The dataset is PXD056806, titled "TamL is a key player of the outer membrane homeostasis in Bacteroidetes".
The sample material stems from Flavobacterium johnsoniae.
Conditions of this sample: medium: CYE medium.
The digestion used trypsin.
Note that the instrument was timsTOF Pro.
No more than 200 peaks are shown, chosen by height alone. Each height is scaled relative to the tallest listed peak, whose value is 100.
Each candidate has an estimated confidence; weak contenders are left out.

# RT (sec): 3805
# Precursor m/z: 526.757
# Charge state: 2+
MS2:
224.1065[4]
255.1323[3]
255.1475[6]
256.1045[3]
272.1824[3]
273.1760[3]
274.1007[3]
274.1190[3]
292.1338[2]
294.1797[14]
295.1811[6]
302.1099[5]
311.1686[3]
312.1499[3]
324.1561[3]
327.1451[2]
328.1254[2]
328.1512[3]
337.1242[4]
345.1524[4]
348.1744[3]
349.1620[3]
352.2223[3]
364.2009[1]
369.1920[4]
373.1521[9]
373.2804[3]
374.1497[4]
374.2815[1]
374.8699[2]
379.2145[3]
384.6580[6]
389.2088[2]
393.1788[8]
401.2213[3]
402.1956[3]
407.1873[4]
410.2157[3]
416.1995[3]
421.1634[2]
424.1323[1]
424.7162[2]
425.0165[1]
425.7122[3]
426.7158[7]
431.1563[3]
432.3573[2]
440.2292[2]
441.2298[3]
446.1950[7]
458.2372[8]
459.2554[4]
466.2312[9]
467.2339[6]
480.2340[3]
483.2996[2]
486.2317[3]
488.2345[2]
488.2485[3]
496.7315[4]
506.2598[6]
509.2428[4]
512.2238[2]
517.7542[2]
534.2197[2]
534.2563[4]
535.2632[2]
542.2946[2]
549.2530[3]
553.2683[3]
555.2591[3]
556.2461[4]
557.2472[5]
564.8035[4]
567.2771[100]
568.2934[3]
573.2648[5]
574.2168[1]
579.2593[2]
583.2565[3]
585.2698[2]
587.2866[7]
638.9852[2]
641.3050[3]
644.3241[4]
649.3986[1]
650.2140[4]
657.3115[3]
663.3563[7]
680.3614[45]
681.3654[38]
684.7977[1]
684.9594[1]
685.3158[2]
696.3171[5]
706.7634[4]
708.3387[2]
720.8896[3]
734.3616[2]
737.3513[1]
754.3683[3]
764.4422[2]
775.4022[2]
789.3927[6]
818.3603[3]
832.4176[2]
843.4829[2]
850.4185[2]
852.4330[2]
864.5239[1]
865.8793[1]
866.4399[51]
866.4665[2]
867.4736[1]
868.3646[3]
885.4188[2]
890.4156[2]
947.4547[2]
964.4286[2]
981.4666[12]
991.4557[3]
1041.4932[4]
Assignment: ADWLTGDFK
Conf.: 0.99
PTMs: none
Calculated monoisotopic mass: 1051.4975 Da
Matched intensity: 50%
Bond coverage: 6 of 8
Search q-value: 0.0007
Neutral mass: 1051.499 Da
Matched peaks: [(274.1007, "int TGD"), (294.1797, "y2"), (295.1811, "y2 isotope"), (345.1524, "a3"), (373.1521, "b3"), (401.2213, "int WLT"), (424.7162, "y7-H2O++"), (458.2372, "a4"), (466.2312, "y4"), (486.2317, "b4"), (517.7542, "p-H2O++"), (567.2771, "y5"), (587.2866, "b5"), (680.3614, "y6"), (681.3654, "y6 isotope"), (866.4399, "y7"), (964.4286, "y8-NH3"), (981.4666, "y8")]